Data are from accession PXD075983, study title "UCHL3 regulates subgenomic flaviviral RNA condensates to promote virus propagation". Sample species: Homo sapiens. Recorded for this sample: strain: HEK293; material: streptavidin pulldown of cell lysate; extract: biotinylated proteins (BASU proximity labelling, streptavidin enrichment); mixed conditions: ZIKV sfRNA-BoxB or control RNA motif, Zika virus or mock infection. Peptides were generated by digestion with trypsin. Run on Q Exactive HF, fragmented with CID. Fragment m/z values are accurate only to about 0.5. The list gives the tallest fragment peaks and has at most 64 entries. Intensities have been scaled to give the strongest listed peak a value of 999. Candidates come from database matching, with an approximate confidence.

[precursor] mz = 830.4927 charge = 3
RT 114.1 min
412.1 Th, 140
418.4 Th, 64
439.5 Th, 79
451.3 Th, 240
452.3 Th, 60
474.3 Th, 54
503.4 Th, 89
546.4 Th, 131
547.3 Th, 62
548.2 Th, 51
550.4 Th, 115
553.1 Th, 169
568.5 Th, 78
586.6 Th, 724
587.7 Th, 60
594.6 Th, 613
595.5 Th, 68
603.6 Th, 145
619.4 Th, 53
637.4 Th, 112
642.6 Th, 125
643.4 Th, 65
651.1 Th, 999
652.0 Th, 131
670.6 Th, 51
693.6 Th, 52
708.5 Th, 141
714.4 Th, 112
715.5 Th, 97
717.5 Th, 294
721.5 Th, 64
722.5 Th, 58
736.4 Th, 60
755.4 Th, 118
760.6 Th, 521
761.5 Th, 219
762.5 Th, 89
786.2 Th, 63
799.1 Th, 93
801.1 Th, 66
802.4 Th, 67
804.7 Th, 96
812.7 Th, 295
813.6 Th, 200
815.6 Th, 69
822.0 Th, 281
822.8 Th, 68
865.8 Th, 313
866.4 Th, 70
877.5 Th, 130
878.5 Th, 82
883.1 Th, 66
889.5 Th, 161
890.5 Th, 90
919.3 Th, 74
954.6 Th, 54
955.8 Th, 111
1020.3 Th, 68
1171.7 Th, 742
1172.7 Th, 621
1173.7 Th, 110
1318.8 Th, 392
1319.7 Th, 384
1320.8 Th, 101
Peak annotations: {"y1": 451.3, "y2": 550.4, "y4": 760.6, "y5": 889.5, "y8": 1171.7, "y8++": 586.6, "y10++": 693.6, "b1": 418.4, "b2": 546.4, "b4": 714.4, "b5": 877.5, "b6++": 503.4, "b8++": 603.6, "b9": 1318.8, "b10++": 708.5, "b12++": 801.1, "b13++": 865.8, "b16++": 1020.3, "b8-H2O++": 594.6, "b9-H2O++": 651.1, "y1 13C": 452.3, "b2 13C": 547.3, "y4 13C": 761.5, "b5 13C": 878.5, "y5 13C": 890.5, "y8 13C": 1172.7, "b9 13C": 1319.7}
Rank 1: (+304.21)-LQPAYQVTLPGQEPIVK(+304.21)
Certainty: very high
Runners-up: none in contention
Modifications: a TMTpro tag on the N-terminus and a TMTpro tag on K17
Chemical formula: C103[13C]14H191N23[15N]4O31
Intensity explained: 66%
Bonds covered: 13 of 16
Source protein: Eukaryotic translation initiation factor 2D (EIF2D, P41214)
Protein positions: 468-484
Measured neutral mass: 2488.456 Da